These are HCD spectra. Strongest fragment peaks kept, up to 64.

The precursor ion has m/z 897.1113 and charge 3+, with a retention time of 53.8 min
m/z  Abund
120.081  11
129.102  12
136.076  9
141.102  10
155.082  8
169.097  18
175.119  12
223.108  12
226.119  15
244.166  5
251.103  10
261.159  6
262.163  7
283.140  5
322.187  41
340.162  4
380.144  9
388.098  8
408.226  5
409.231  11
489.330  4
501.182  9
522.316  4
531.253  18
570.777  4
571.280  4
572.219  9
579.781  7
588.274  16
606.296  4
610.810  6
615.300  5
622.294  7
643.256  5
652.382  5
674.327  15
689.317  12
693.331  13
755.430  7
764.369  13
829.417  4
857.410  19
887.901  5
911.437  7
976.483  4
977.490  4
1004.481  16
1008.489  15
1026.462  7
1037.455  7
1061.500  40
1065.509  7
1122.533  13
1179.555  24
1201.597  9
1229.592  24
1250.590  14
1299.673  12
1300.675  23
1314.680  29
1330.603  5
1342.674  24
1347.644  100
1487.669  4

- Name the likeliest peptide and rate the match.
  SRTQDTPAFGPALPAGGGPFAANADFR
Confidence: high, 99%

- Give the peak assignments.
  y14+ = 1347.644; y2+ = 322.187; b10+ = 1061.500; a13+ = 1314.680; b12+ = 1229.592; b13+ = 1342.674; y12+ = 1179.555; b8+ = 857.410; internal PA = 169.097; b10++ = 531.253; b9+ = 1004.481; b5+ = 588.274; y14++ = 674.327; y9+ = 1008.489; internal GPA = 226.119; y13+ = 1250.590; y7+ = 764.369; y6+ = 693.331; y11+ = 1122.533; b6+ = 689.317; y1+ = 175.119; imm(F) = 120.081; internal PA-CO = 141.102; a12+ = 1201.597; internal GP = 155.082; y10+ = 1065.509; b11++ = 579.781; y8+ = 911.437; y5+ = 622.294; b12++ = 615.300; internal PAGG = 283.140; internal PAGGG = 340.162; a9+ 13C = 977.490; b11-H2O++ 13C = 571.280; b11-H2O++ = 570.777; a9+ = 976.483; a8+ = 829.417; b12-H2O++ = 606.296

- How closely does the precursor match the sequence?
  The m/z should be 897.1088 in theory, so the error is +2.8 ppm.

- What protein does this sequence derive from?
  Signal-induced proliferation-associated protein 1 (SIPA1, Q96FS4), residues 478 to 504.

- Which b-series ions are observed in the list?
  b5, b6, b8, b9, b10, b11, b12 and b13.

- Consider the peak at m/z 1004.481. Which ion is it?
  m/z 1004.481 corresponds to b9+, i.e. the first 9 residues (SRTQDTPAF), charge 1+.